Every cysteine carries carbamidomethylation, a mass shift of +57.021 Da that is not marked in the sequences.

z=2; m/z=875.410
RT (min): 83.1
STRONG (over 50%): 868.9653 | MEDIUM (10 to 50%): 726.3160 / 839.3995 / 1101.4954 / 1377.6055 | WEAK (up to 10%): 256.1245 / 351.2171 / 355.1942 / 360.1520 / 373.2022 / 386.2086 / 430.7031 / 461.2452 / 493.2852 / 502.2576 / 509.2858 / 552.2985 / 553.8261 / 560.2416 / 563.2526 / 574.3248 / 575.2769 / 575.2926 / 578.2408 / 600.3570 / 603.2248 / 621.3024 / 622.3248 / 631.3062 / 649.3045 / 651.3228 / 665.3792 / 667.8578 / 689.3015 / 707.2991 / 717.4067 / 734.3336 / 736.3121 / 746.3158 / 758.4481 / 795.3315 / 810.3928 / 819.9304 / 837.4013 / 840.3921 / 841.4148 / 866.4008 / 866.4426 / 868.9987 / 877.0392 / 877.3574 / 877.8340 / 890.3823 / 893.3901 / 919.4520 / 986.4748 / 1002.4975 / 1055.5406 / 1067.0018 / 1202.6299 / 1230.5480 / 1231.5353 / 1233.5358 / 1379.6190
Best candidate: SVSVFEDFIYWSDR - confident, 99%
Elemental formula: C82H112N18O25
Share of listed intensity explained: 31%
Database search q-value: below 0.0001
Protein: Prolow-density lipoprotein receptor-related protein 1 (LRP1, Q07954)
Position in protein: 2100-2113
Protein's organism: Homo sapiens
Residues whose order the peaks leave open: S1-V4, W11-R14
Identified fragments: 1377.6055 y10 | 839.3995 y6 | 726.3160 y5 | 1101.4954 y8 | 986.4748 y7 | 563.2526 y4 | 256.1245 b3-H2O | 355.1942 b4-H2O | 1230.5480 y9 | 631.3062 b6-H2O | 373.2022 b4 | 502.2576 b5-H2O | 866.4008 precursor-H2O++ | 360.1520 y3-NH3 | 893.3901 b8-H2O | 689.3015 y10++

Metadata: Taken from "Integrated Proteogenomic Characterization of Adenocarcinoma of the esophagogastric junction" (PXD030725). Derived from Homo sapiens. The sample: material: esophagogastric junction tissue. enzyme=trypsin. Recorded on autoflex.